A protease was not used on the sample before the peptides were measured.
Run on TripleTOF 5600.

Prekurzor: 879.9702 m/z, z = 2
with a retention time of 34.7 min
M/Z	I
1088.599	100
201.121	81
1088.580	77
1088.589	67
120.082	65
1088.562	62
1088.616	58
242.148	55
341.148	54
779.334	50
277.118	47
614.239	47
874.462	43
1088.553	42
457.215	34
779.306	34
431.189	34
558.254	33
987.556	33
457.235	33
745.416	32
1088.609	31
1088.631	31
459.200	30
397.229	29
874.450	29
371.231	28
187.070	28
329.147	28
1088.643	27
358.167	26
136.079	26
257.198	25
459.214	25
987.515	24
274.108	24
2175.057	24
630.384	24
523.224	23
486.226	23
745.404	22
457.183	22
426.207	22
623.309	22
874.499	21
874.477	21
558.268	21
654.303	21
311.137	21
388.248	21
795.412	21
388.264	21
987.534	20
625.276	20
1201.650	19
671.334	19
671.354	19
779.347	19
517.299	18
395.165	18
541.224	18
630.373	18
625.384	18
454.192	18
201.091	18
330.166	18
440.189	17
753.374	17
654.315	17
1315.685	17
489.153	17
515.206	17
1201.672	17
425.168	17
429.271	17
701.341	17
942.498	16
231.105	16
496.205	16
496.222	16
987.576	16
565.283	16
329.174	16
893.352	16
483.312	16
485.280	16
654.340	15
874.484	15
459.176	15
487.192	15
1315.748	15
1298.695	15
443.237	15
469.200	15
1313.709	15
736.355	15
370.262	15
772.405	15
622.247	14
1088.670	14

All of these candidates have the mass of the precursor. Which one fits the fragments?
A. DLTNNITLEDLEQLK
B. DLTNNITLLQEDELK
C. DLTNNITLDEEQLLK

Answer: A

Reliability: 0.99
Peak annotations: 201.12 a(2), 330.17 b(3), 371.23 y(3)-NH3, 388.25 y(3), 426.21 b(4)-H2O, 485.28 y(8)-H2O^2, 517.30 y(4), 541.22 b(5)-NH3, 558.25 b(5), 630.38 y(5), 654.32 b(6)-NH3, 671.33 b(6), 745.40 y(6), 772.41 b(7), 874.45 y(7), 987.53 y(8), 1088.58 y(9), 1201.67 y(10), 1298.70 y(11)-NH3, 1315.69 y(11)